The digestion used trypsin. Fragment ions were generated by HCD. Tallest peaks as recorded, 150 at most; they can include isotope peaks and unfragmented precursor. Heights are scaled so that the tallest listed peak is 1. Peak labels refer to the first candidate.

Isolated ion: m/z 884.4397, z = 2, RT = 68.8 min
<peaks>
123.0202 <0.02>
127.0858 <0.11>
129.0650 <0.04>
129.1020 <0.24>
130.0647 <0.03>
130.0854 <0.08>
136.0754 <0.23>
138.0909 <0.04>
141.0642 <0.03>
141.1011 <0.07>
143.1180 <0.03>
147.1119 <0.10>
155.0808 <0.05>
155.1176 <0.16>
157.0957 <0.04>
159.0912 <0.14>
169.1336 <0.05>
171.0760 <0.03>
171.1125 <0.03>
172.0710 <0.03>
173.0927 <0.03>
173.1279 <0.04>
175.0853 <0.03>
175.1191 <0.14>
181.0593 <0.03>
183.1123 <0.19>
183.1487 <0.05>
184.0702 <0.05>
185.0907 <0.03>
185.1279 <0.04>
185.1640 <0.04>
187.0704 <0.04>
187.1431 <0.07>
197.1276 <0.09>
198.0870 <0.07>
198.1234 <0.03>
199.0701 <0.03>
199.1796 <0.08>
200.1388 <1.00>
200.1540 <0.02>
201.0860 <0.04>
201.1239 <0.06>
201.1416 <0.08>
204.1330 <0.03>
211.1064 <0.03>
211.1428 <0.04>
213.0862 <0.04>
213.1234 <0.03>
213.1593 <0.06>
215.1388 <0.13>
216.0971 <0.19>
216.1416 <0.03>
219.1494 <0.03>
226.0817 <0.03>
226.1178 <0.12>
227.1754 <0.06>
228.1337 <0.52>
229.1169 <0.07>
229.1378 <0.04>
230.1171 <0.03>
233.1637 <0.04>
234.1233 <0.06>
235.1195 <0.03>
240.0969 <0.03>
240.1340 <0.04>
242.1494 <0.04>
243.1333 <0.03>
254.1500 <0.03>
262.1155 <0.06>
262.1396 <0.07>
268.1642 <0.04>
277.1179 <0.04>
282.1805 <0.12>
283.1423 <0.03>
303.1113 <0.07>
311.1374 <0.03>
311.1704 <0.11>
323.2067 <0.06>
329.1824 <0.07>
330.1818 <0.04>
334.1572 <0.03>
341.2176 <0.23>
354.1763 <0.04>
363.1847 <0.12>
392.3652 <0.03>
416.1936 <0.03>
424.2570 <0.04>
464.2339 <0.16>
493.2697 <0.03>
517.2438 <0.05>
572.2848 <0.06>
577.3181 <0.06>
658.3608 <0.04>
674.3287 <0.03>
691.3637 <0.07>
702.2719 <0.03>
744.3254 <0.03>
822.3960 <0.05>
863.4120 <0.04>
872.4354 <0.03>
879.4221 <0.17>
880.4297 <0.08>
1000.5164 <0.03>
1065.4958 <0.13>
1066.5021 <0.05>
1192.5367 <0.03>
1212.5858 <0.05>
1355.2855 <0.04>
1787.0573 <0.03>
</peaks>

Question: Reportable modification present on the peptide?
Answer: Negative.

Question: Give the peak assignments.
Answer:
147.1119,y1
262.1396,y2
363.1847,y3
464.2339,y4
577.3181,y5
691.3637,y6
822.3960,y7
879.4221,y8
1065.4958,y9
1212.5858,y10
228.1337,b2
341.2176,b3
129.1020,y1-18
130.0854,y1-17
674.3287,y6-17
211.1064,b2-17
323.2067,b3-18
424.2570,b4-18
872.4354,b7-17
200.1388,a2
187.1431,int LT-28
197.1276,int LT-18
198.0870,int TN-18
199.1796,int LL-28
215.1388,int LT
216.0971,int TN
227.1754,int LL
234.1233,int NF-28
262.1155,int NF
303.1113,int GMN
311.1704,int LTN-18
329.1824,int LTN
334.1572,int FW
416.1936,int GMNL
159.0912,immonium W
216.1416,int LT iso1
229.1378,b2 iso1
880.4297,y8 iso1
1066.5021,y9 iso1

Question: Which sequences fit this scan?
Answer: NLLTNFWGMNLTTDK
Estimated confidence: 99%
Also possible: n/a

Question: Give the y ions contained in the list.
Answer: y1, y2, y3, y4, y5, y6, y7, y8, y9 and y10.

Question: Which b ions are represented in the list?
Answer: b2 and b3.

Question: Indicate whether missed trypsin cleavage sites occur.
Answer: Count: 0.

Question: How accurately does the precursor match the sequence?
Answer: The theoretical value, m/z 884.4404, yields a relative error of -0.7 ppm.